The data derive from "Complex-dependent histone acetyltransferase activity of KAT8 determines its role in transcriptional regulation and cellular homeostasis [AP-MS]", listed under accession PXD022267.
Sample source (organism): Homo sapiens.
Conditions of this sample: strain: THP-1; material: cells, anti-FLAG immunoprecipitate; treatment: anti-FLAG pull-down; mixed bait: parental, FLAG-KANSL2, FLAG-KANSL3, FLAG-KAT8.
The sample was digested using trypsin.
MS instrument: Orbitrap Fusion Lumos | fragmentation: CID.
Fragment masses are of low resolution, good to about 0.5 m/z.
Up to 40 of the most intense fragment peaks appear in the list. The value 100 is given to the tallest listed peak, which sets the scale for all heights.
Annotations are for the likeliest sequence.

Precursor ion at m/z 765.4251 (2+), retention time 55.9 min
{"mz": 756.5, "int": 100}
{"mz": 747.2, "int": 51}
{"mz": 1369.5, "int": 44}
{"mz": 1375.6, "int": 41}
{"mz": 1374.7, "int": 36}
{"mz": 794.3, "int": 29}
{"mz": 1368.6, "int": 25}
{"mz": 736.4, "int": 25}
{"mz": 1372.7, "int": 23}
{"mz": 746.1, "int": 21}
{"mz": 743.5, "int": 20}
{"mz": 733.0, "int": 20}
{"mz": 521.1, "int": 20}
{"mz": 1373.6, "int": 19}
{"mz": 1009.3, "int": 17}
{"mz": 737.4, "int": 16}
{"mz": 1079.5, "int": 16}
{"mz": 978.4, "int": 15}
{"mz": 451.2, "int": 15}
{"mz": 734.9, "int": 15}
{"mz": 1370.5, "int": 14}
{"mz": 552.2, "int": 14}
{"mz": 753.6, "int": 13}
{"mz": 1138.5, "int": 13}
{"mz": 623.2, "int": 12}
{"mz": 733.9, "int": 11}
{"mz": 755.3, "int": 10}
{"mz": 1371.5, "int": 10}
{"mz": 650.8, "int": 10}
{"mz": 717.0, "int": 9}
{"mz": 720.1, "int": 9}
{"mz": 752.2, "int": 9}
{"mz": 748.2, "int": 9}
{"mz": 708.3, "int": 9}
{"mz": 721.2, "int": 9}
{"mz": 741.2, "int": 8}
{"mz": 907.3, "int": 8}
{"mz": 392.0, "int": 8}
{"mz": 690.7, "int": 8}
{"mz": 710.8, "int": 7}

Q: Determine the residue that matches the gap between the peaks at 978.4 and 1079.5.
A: Spacing 101.1 -> threonine (T), residue mass 101.0.

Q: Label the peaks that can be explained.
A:
y1 451.2
y2 552.2
y3 623.2
y5 794.3
y7 1009.3
y8 1138.5
b1 392.0
b2 521.1
b4 736.4
b6 907.3
b7 978.4
b8 1079.5
prec-H2O++ 756.5

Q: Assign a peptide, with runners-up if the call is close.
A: [+304.2071]-SESQGNATK[+304.2071]
Match confidence: 0.99

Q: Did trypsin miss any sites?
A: None.

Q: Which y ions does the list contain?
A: y1, y2, y3, y5, y7 and y8.